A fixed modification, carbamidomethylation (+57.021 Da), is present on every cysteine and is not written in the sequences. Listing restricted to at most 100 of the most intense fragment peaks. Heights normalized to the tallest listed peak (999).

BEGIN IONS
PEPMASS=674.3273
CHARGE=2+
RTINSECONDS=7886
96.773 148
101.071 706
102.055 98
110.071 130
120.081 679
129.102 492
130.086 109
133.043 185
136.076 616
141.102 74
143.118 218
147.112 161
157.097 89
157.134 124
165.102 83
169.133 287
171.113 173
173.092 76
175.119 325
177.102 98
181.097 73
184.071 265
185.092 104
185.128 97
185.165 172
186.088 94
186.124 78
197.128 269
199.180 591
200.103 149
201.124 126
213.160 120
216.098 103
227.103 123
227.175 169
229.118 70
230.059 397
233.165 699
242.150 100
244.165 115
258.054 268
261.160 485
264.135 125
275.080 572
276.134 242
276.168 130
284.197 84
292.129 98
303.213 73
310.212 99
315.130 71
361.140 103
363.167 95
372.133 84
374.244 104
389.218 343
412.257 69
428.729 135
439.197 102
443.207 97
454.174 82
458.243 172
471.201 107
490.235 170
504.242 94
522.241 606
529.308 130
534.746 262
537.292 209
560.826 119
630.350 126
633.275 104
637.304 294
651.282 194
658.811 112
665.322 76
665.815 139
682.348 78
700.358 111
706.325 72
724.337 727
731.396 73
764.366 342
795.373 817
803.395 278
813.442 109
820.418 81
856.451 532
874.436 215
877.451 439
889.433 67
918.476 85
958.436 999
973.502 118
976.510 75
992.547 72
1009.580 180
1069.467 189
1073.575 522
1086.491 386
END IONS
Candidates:
- CNPVLLEPMM(ox)K (70%)
- CNPVLLEPM(ox)MK (30%)
Interpreted peaks (top candidate): 102.055: imm. E, 129.102: y1-H2O, 130.086: y1-NH3, 133.043: a1, 147.112: y1, 258.054: b2-NH3, 275.080: b2, 372.133: b3, 443.207: a4, 454.174: b4-NH3, 458.243: y4-CH4SO, 471.201: b4, 522.241: y4, 537.292: y9++, 633.275: y5-H2O, 651.282: y5, 665.322: prec-H2O++, 665.815: prec-NH3++, 764.366: y6, 877.451: y7, 976.510: y8, 1009.580: y9-CH4SO, 1073.575: y9

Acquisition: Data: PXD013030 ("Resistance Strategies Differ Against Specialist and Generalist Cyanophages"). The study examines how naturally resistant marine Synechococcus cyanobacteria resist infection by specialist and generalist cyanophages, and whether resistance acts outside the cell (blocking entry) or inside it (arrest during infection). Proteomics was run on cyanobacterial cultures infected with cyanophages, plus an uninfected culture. Enzymatic digestion was performed using trypsin. Data were collected with HCD fragmentation on Q Exactive.